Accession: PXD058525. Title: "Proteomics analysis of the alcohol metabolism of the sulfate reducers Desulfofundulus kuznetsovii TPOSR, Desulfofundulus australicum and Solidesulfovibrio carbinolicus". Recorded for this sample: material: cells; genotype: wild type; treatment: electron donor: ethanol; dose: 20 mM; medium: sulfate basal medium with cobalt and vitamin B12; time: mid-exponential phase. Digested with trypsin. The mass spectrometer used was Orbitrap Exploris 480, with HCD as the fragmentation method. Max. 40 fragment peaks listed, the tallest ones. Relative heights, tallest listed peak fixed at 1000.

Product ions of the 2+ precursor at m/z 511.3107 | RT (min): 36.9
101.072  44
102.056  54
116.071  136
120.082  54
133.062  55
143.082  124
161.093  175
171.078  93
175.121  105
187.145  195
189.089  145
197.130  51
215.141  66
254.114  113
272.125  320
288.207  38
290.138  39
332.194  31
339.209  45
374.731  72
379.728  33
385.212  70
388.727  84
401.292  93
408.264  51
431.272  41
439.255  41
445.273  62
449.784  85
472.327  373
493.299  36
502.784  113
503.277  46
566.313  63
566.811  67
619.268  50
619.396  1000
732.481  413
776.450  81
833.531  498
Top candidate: STTLFALLR
Confidence: 99%
Next best: -
Calculated mass: 1020.5968 Da; Intensity explained: 72%; Bonds covered: 7 of 8; Protein: General secretion pathway protein GspE (C3Y92_17045, A0A4P6HP28); Observed mass: 1020.607 Da; Stretches of unproven order: S1-T2
Ion assignments:
101.072  44 = none
102.056  54 = none
116.071  136 = none
120.082  54 = F immonium
133.062  55 = none
143.082  124 = none
161.093  175 = a(2)
171.078  93 = b(2)-H2O
175.121  105 = y(1)
187.145  195 = int(TL-CO)
189.089  145 = b(2)
197.130  51 = int(TL-H2O)
215.141  66 = int(TL)
254.114  113 = none
272.125  320 = b(3)-H2O
288.207  38 = y(2)
290.138  39 = b(3)
332.194  31 = none
339.209  45 = none
374.731  72 = none
379.728  33 = none
385.212  70 = b(4)-H2O
388.727  84 = none
401.292  93 = y(3)
408.264  51 = y(7)-H2O 2+
431.272  41 = none
439.255  41 = none
445.273  62 = none
449.784  85 = none
472.327  373 = y(4)
493.299  36 = none
502.784  113 = none
503.277  46 = none
566.313  63 = none
566.811  67 = none
619.268  50 = none
619.396  1000 = y(5)
732.481  413 = y(6)
776.450  81 = none
833.531  498 = y(7)